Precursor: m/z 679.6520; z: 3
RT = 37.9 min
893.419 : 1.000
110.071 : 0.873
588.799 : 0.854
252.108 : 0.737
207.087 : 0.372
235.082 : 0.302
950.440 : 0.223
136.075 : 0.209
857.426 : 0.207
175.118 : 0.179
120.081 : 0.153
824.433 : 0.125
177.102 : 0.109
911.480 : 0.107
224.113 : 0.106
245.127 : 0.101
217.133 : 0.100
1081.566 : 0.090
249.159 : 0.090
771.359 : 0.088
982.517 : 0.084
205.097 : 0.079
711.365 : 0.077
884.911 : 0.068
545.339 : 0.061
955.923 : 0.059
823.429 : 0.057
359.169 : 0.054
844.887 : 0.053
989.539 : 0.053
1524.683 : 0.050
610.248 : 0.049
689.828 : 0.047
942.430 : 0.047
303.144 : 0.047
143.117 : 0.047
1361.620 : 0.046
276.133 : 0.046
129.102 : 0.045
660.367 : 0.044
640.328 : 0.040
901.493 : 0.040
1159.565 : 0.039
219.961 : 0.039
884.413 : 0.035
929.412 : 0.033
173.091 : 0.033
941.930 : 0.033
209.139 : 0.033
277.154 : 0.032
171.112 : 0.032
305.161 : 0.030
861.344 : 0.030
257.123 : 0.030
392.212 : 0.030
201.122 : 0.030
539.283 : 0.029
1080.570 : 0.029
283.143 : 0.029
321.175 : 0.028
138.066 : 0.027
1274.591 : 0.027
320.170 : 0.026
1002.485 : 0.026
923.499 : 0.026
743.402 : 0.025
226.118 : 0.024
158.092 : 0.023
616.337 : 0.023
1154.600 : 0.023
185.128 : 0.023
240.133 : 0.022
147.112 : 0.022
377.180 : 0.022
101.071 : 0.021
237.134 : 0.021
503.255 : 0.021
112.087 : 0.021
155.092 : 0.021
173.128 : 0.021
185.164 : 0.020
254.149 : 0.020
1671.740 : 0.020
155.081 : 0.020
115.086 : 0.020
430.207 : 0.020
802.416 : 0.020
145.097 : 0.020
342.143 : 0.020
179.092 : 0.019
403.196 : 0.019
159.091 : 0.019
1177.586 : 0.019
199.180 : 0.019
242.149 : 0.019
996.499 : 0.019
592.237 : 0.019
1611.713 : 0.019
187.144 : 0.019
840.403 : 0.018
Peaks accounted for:
y1 +R: 175.118
y6: 857.426
y8++ +YR: 588.799
y10++ +SN(+0.98): 689.828
y11++ +Y: 771.359
y12++ +F: 844.887
y13++ +P: 893.419
y14++ +N: 950.440
b2 +HN: 252.108
b7: 861.344
y1-NH3: 158.092
y2-NH3: 305.161
y6-NH3: 840.403
y7-NH3: 996.499
y8-NH3: 1159.565
y9-NH3: 1274.591
y10-NH3: 1361.620
y11-NH3: 1524.683
y12-NH3: 1671.740
y13-H2O++: 884.413
y13-NH3++: 884.911
y14-NH3++: 941.930
b2-NH3: 235.082
a2: 224.113
internal-PF-CO: 217.133
internal-PQ: 226.118
internal-PF: 245.127
internal-QF: 276.133
internal-YR: 320.170
internal-NPF: 359.169
internal-PFYSN(+0.98): 610.248
imm(Q): 101.071
imm(H): 110.071
imm(R-NH3): 112.087
imm(F): 120.081
imm(Y): 136.075
y14-NH3++ iso1: 942.430
Call: HNPFYSN(+0.98)YRPQFYFR
Confidence: 99%
Modifications: deamidation on N7
Formula: C98H125N25O24
Theoretical neutral mass: 2035.9329 Da
Error: +0.6 ppm
Backbone bonds with an ion: 8 of 14
Order not fixed by the main ion series: S6-N7, Y8-R9, P10-F14

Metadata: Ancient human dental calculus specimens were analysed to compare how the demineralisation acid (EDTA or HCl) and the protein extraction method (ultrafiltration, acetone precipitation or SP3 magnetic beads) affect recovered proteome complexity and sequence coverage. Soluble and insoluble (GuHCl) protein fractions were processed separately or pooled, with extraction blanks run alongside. Sample conditions: organism: Homo sapiens; material: ancient dental calculus; protein fraction: insoluble (GuHCl). Protease for the digest: trypsin.